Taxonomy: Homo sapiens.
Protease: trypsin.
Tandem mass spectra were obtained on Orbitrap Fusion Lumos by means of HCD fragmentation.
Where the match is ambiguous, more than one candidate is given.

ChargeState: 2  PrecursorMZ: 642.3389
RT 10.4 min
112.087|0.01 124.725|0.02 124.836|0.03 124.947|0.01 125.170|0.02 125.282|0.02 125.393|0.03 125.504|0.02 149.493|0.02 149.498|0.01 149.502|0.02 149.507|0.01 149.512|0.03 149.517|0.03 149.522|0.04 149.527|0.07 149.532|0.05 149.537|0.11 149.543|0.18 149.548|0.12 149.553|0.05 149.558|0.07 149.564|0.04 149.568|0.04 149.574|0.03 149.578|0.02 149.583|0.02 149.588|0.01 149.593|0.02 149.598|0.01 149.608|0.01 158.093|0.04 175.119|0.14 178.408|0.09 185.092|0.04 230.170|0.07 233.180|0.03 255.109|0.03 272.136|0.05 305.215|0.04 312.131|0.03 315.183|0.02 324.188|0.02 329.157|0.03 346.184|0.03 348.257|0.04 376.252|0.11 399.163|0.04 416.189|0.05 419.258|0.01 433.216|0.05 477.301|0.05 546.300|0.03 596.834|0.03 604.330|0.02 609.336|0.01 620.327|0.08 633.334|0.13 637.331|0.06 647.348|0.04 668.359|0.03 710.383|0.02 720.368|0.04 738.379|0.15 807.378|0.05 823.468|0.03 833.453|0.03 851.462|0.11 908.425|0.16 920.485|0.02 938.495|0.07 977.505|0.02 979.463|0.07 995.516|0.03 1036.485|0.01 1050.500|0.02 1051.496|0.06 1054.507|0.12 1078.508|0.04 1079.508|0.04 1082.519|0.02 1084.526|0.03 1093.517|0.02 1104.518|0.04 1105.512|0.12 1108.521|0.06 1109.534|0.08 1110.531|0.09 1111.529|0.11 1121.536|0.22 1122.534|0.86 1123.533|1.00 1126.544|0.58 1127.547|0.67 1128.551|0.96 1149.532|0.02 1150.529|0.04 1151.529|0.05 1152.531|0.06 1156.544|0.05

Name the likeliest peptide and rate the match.
* (+304.21)-ATC(+57.02)TLSGNR [99%]

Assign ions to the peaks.
imm(R-17) 112.087
y(1)-17 158.093
y(1) 175.119
y(2)-17 272.136
whole tag 305.215
y(3)-17 329.157
y(3) 346.184
a(1) 348.257
b(1) 376.252
y(4)-17 416.189
y(4) 433.216
b(2) 477.301
y(5) 546.300
a(3) 609.336
precursor-18^2 633.334
b(3) 637.331
y(6) 647.348
a(4) 710.383
b(4)-18 720.368
b(4) 738.379
y(7) 807.378
a(5) 823.468
b(5)-18 833.453
b(5) 851.462
y(8) 908.425
b(6)-18 920.485
b(6) 938.495
b(7)-18 977.505
b(7) 995.516

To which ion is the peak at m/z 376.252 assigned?
m/z: 376.252 | Ion: b(1) | Description: the first residue (A), charge 1+

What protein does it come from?
Mitochondrial antiviral-signaling protein (MAVS, Q7Z434), residues 44 to 52.